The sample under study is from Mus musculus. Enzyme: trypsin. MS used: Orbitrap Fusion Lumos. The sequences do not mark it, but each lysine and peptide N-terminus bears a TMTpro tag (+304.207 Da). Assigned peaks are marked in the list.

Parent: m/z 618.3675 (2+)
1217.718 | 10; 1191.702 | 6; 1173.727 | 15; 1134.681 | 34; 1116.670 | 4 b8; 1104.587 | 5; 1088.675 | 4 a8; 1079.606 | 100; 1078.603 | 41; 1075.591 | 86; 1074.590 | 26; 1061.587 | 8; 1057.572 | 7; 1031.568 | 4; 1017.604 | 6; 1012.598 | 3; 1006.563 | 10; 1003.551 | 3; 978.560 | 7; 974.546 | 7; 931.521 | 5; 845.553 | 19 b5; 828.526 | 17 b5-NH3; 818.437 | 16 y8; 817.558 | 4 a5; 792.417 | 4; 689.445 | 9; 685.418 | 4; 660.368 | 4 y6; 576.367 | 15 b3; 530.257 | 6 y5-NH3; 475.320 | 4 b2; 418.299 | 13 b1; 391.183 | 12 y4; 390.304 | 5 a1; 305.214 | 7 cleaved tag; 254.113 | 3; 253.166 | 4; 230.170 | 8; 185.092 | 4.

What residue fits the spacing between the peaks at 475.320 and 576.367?
gap=101.047; residue=threonine (T); residue mass=101.048

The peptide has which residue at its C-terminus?
T = threonine.

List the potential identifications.
LGTIRPSST
Confidence: confident, 99%
Runners-up: none

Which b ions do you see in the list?
b1, b2, b3, b5 and b8.